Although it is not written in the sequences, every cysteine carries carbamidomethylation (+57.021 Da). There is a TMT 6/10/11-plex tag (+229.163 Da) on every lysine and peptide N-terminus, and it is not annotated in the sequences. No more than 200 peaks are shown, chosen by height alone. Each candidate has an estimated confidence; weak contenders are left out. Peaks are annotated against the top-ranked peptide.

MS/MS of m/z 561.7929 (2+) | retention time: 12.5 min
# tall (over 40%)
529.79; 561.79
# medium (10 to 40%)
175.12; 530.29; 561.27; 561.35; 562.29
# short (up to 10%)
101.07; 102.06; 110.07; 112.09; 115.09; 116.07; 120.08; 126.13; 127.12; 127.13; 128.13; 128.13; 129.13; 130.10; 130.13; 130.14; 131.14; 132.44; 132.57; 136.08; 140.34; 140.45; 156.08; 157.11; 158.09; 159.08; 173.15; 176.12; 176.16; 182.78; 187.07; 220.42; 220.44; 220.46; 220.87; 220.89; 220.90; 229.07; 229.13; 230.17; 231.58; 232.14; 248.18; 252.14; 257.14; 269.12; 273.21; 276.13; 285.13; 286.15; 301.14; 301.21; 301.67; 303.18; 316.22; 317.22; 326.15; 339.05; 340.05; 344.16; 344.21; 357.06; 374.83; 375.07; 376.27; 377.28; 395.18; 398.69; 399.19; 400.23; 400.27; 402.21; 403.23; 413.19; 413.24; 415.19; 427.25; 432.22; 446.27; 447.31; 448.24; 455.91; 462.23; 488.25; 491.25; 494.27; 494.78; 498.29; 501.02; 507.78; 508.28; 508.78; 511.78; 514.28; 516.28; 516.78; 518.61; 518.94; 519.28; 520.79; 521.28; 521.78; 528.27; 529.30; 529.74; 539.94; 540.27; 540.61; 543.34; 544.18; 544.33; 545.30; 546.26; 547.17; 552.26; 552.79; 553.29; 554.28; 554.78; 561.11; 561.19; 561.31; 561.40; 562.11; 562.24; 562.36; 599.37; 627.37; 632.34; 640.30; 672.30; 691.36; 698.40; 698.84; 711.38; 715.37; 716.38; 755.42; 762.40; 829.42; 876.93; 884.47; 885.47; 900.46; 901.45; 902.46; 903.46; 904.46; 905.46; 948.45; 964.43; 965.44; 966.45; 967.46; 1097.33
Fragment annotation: 175.12 y1, 432.22 y4, 545.30 y5, 632.34 y6, 344.21 b1, 491.25 b2, 691.36 b4, 762.40 b5, 948.45 b7, 157.11 y1-H2O, 158.09 y1-NH3, 286.15 y2-H2O, 344.16 y3-NH3, 415.19 y4-NH3, 528.27 y5-NH3, 715.37 y7-CH4SO, 427.25 b2-CH4SO, 514.28 b3-CH4SO, 627.37 b4-CH4SO, 698.40 b5-CH4SO, 755.42 b6-CH4SO, 884.47 b7-CH4SO, 316.22 a1, 529.79 parent-CH4SO++, 552.79 parent-H2O++, 553.29 parent-NH3++, 561.79 parent++, 102.06 imm E, 112.09 imm R-NH3, 230.17 tag ion, 126.13 reporter, 127.12 reporter, 127.13 reporter, 128.13 reporter, 128.13 reporter, 129.13 reporter, 130.13 reporter, 130.14 reporter, 131.14 reporter, 176.12 y1 isotope, 317.22 a1 isotope, 530.29 parent-CH4SO++ isotope, 562.29 parent++ isotope, 716.38 y7-CH4SO isotope, 885.47 b7-CH4SO isotope
Call: NM(+15.99)SLAGER
Match probability: 0.90
Mods: oxidation on M2
Elemental formula: C42[13C]4H80N13[15N]O16S
Calculated mass: 1121.5702 Da
Explained intensity: 63%
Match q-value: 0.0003
Measured neutral mass: 1121.571 Da
Stretches of unproven order: G6-E7

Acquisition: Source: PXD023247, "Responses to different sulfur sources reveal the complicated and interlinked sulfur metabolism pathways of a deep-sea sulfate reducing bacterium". The sample under study is from Oceanidesulfovibrio marinus. Conditions of this sample: run type: fraction series; strain: CS1; material: cells. Digestion: trypsin. MS/MS on Q Exactive Plus, fragmentation by HCD.